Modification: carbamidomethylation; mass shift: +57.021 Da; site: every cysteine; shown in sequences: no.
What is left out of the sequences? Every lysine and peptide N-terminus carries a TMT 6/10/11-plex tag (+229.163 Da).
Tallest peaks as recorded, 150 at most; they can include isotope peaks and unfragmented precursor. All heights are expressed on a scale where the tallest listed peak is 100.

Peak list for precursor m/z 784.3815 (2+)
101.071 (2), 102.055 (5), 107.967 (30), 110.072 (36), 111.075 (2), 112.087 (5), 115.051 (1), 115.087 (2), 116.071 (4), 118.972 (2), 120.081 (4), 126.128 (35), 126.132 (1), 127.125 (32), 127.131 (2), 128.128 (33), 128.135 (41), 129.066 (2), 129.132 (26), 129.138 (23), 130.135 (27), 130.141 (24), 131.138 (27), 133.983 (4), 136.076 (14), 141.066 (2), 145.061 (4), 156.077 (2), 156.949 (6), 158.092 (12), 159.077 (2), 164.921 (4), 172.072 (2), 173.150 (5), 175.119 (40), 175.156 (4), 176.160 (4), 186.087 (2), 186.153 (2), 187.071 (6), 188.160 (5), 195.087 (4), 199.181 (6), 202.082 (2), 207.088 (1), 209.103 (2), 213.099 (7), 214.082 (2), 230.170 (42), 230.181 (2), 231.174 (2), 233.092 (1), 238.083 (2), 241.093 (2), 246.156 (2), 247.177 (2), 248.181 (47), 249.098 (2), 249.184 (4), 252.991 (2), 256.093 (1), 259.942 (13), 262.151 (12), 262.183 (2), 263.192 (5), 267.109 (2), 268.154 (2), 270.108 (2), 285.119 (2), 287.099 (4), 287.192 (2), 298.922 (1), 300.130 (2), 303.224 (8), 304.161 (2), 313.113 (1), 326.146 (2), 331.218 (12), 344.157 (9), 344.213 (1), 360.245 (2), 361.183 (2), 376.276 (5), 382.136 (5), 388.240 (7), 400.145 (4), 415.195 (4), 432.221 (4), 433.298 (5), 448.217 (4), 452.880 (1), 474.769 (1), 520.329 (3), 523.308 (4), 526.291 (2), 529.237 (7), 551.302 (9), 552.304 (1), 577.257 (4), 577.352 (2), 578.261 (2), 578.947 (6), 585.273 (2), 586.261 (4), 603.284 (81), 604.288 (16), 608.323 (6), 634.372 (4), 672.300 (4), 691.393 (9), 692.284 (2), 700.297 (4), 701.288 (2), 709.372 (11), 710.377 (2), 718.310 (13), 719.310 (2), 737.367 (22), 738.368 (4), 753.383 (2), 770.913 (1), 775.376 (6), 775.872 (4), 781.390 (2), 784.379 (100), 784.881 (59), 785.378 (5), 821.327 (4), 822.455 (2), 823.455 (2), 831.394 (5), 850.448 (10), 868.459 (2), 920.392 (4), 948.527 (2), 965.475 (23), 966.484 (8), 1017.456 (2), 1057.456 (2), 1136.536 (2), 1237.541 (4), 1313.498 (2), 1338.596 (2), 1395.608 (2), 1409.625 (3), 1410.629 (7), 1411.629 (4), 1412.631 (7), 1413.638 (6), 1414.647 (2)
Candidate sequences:
- TGYGEIN(+0.98)GNAGER: 99%
Mass error: +0.5 ppm; Explained intensity: 70%; Bond coverage: 11 of 12; From protein: FMR1-interacting protein NUFIP2 (Nufip2, Q5F2E7); Location: 93-105; Observed mass: 1566.748 Da; Residues the ladder does not order: G8-N9
Fragment matches: 101.071 [internal AG-CO], 102.055 [imm E], 112.087 [imm R-NH3], 126.128 [reporter], 126.132 [reporter], 127.125 [reporter], 127.131 [reporter], 128.128 [reporter], 128.135 [reporter], 129.066 [internal AG], 129.132 [reporter], 129.138 [reporter], 130.135 [reporter], 130.141 [reporter], 131.138 [reporter], 136.076 [imm Y], 158.092 [y1-NH3], 159.077 [internal GE-CO], 172.072 [internal GN], 175.119 [y1], 186.087 [internal NA], 187.071 [internal GE], 230.170 [whole tag], 231.174 [whole tag 13C], 287.099 [internal N(+0.98)GN], 300.130 [internal GNAG], 303.224 [a1], 304.161 [y2], 331.218 [b1], 344.157 [y3-NH3], 360.245 [a2], 361.183 [y3], 388.240 [b2], 415.195 [y4-NH3], 432.221 [y4], 523.308 [a3], 529.237 [y5-NH3], 551.302 [b3], 552.304 [b3 13C], 585.273 [y6-H2O], 586.261 [y6-NH3], 603.284 [y6], 604.288 [y6 13C], 608.323 [b4], 700.297 [y7-H2O], 701.288 [y7-NH3], 709.372 [a5], 710.377 [a5 13C], 718.310 [y7], 719.310 [y7 13C], 737.367 [b5], 738.368 [b5 13C], 775.376 [parent-H2O(2+)], 775.872 [parent-H2O(2+) 13C], 784.379 [parent(2+)], 784.881 [parent(2+) 13C], 785.378 [parent(2+) 13C2], 822.455 [a6], 823.455 [a6 13C], 831.394 [y8], 850.448 [b6], 965.475 [b7], 966.484 [b7 13C], 1017.456 [y10], 1136.536 [b9], 1237.541 [y12]

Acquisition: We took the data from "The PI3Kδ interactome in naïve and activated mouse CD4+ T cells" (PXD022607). Taxonomy: Mus musculus. Sample details: material: CD4+ T cell blasts; extract: streptavidin affinity purification; mixed: p110δ-AviTag vs control pull-down, unstimulated vs TCR-stimulated. Enzyme used for proteolysis: trypsin. Recorded with HCD fragmentation (instrument: Q Exactive Plus).